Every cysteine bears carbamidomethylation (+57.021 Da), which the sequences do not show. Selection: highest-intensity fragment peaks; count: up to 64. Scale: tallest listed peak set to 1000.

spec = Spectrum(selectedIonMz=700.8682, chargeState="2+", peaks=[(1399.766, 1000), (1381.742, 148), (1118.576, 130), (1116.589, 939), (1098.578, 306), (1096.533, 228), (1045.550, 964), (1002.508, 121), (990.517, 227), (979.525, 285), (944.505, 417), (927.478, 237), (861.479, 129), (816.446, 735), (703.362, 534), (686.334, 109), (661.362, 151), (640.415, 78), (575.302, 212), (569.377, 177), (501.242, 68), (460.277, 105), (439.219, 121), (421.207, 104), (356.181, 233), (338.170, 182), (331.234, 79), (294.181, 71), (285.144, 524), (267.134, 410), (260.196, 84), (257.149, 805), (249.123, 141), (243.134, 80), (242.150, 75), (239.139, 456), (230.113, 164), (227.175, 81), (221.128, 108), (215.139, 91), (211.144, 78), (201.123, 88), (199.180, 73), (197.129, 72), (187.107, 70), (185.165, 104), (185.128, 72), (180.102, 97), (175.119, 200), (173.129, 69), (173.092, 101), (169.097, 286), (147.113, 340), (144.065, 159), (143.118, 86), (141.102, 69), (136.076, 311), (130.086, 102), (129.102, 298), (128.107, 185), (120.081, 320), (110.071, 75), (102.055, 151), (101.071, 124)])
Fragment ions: y1 147.11, y2 260.20, y3 331.23, y4 460.28, y5 575.30, y6 703.36, y7 816.45, y8 944.51, y9 1045.55, y10 1116.59, b2 285.14, b3 356.18, y1-18 129.10, y1-17 130.09, y6-17 686.33, y8-17 927.48, y10-18 1098.58, b2-18 267.13, b3-18 338.17, b4-18 439.22, a1 144.07, a2 257.15, internal AT 173.09, internal LA 185.13, internal TQ 230.11, internal QI 242.15, imm. Q 101.07, imm. E 102.06
Best hit: [+42.0106]-ELATQIQDEALK
Match probability: 0.35
Other candidates: another sequence or form - 0.65
Measured neutral mass: 1399.722 Da

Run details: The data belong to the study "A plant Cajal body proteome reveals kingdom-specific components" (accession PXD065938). Taxonomy: Nicotiana benthamiana. Digestion protease: trypsin. Peaks come from MaxQuant's processed lists, in which most multiply charged fragments are given as 1+.